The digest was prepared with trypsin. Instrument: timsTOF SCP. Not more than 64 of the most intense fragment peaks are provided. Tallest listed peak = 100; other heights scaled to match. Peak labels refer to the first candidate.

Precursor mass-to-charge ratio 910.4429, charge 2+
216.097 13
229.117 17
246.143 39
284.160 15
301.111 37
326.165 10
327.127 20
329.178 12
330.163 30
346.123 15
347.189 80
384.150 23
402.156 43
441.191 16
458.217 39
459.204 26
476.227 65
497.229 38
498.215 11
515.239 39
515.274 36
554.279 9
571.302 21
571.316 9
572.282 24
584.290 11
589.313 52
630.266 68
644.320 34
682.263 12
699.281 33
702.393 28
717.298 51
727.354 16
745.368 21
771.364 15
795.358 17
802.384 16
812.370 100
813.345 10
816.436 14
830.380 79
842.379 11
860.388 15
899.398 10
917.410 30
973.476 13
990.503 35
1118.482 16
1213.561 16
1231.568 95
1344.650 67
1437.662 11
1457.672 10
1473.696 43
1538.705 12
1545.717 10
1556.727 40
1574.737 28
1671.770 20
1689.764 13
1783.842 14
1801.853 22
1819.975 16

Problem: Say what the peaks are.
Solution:
246.143,y(2)+
347.189,y(3)+
476.227,y(4)+
589.313,y(5)+
702.393,y(6)+
816.436,y(7)+
990.503,y(9)+
301.111,b(3)+
402.156,b(4)+
515.239,b(5)+
630.266,b(6)+
717.298,b(7)+
830.380,b(8)+
917.410,b(9)+
1118.482,b(11)+
1231.568,b(12)+
1344.650,b(13)+
1473.696,b(14)+
1574.737,b(15)+
229.117,y(2)-NH3+
329.178,y(3)-H2O+
330.163,y(3)-NH3+
458.217,y(4)-H2O+
459.204,y(4)-NH3+
571.302,y(5)-H2O+
572.282,y(5)-NH3+
973.476,y(9)-NH3+
384.150,b(4)-H2O+
497.229,b(5)-H2O+
498.215,b(5)-NH3+
699.281,b(7)-H2O+
812.370,b(8)-H2O+
813.345,b(8)-NH3+
899.398,b(9)-H2O+
1213.561,b(12)-H2O+
1556.727,b(15)-H2O+
802.384,a(8)+
216.097,internal-TN

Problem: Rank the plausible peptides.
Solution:
1) NGETLDSISSNLLETNL (prob. 98%)

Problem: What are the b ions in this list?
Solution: b3, b4, b5, b6, b7, b8, b9, b11, b12, b13, b14 and b15.